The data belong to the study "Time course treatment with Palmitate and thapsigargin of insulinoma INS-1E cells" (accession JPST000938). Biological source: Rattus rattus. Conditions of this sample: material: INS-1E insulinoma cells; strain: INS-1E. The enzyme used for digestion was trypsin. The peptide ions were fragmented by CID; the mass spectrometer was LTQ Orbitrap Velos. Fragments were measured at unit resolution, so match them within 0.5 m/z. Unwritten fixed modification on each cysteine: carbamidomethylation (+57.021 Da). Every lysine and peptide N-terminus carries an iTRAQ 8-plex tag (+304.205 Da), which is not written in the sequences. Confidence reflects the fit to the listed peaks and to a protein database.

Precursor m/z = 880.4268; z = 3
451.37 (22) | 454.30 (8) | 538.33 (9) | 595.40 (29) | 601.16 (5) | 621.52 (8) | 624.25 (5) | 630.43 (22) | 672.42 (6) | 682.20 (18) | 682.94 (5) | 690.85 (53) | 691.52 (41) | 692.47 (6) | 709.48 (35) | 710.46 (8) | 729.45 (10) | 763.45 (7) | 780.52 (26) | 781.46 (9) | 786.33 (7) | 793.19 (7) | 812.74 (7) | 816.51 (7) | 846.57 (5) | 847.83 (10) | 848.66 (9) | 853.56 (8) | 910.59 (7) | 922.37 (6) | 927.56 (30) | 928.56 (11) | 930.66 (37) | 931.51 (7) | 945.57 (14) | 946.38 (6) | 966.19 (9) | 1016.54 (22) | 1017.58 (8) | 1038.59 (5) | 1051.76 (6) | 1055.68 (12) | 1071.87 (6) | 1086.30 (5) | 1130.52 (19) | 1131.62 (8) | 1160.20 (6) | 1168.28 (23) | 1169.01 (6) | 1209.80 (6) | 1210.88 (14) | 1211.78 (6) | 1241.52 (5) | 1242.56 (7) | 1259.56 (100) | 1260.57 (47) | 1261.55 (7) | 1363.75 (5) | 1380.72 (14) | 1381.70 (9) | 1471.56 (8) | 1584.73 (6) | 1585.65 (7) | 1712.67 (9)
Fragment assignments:
y1 451.37
y3 595.40
y4 709.48
y5 780.52
y6 927.56
y7 1055.68
y10 1380.72
y10(2+) 690.85
y12(2+) 812.74
b4 729.45
b5 816.51
b6 945.57
b7 1016.54
b8 1130.52
b9 1259.56
b9(2+) 630.43
b11 1471.56
b12 1584.73
b14(2+) 930.66
b15(2+) 966.19
b17(2+) 1051.76
y5-NH3 763.45
y6-NH3 910.59
y7-NH3 1038.59
y10-NH3 1363.75
b9-H2O 1241.52
b9-NH3 1242.56
b9-H2O(2+) 621.52
y2 or a3 538.33
y13(2+) or b13-H2O(2+) 847.83
y4 13C 710.46
y5 13C 781.46
y6 13C 928.56
b6 13C 946.38
b7 13C 1017.58
b8 13C 1131.62
b9 13C 1260.57
y10 13C 1381.70
b12 13C 1585.65
Leading candidate: SSSYSEANEPDLQM(+15.99)ANGSK
How sure: 99%
Modifications: oxidation on M14
Formula: C95[13C]14H175N29[15N]2O42S
Theoretical neutral mass: 2638.2642 Da
Error: -2.1 ppm
Share of listed intensity explained: 74%
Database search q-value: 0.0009
Precursor neutral mass: 2638.259 Da
Order not fixed by the main ion series: S1-Y4, P10-D11